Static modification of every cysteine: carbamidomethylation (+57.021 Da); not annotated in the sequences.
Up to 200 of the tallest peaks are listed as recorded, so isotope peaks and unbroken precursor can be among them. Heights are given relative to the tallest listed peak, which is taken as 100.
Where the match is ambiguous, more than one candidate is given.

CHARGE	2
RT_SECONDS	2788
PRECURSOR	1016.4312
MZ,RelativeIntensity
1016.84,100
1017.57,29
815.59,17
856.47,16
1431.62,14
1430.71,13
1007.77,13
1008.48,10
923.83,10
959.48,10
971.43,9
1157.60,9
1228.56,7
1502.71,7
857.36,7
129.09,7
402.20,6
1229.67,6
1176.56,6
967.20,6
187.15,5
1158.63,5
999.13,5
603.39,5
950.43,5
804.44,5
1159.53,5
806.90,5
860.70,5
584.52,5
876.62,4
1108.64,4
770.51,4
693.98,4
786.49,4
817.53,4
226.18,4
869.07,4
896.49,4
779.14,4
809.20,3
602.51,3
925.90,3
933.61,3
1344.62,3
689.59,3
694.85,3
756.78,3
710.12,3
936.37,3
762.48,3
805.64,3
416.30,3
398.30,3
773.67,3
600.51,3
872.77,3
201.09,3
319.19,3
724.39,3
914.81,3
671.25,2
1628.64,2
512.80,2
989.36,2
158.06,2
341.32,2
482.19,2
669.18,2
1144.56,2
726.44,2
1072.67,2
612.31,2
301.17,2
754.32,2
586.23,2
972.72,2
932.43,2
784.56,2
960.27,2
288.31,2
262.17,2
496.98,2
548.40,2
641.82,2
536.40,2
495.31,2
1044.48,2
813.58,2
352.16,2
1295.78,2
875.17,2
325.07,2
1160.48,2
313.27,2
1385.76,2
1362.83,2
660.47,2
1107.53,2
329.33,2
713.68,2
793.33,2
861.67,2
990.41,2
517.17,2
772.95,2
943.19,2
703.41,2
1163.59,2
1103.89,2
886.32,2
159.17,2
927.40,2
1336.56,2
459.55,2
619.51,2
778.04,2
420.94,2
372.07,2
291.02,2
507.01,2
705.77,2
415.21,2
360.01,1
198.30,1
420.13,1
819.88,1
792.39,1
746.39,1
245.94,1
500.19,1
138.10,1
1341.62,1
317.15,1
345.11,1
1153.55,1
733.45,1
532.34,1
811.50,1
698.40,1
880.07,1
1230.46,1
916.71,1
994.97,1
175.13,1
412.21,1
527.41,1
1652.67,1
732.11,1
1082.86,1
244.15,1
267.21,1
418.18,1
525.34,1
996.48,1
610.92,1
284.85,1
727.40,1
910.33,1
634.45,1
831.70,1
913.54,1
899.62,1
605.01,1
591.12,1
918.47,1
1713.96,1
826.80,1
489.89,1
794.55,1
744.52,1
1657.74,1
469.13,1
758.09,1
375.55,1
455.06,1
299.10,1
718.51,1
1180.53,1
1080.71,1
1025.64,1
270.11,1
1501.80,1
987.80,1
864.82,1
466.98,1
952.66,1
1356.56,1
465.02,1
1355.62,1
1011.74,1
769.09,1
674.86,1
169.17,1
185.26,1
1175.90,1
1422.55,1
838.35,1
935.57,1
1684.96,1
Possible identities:
1. DATDKASDAWDSASEYGSR 0.99
Modifications: none
Calculated mass: 2030.8454 Da
Bonds covered: 14 of 18
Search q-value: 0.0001
Precursor neutral mass: 2030.848 Da
Residues whose order the peaks leave open: D1-A2, S7-D8, S12-A13, S14-E15
Fragment assignments:
| m/z | ion |
|---|---|
| 169.17 | b(2)-H2O |
| 175.13 | y(1) |
| 187.15 | b(2) |
| 244.15 | y(2)-H2O |
| 262.17 | y(2) |
| 270.11 | b(3)-H2O |
| 288.31 | b(3) |
| 319.19 | y(3) |
| 482.19 | y(4) |
| 698.40 | y(6) |
| 786.49 | b(8)-H2O |
| 804.44 | b(8) |
| 815.59 | y(15) 2+ |
| 838.35 | y(8)-H2O |
| 856.47 | y(8) |
| 923.83 | y(17) 2+ |
| 971.43 | y(9) |
| 1007.77 | precursor-H2O 2+ |
| 1044.48 | b(10)-NH3 |
| 1157.60 | y(10) |
| 1176.56 | b(11) |
| 1228.56 | y(11) |
| 1229.67 | y(11) isotope |
| 1430.71 | y(13) |
| 1431.62 | y(13) isotope |
| 1501.80 | y(14) |

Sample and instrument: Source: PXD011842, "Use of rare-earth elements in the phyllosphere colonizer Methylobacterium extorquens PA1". Sample origin: Methylorubrum extorquens PA1. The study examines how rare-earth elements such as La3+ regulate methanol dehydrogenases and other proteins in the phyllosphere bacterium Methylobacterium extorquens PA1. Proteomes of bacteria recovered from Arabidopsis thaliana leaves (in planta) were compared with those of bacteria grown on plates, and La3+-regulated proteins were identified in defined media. Sample details: strain: PA1; material: bacterial cells; setting: in planta (Arabidopsis thaliana phyllosphere). For digestion, trypsin was used. Instrument used: Orbitrap Fusion. Fragmentation used: HCD. Expect fragment mass errors of up to 0.5 m/z.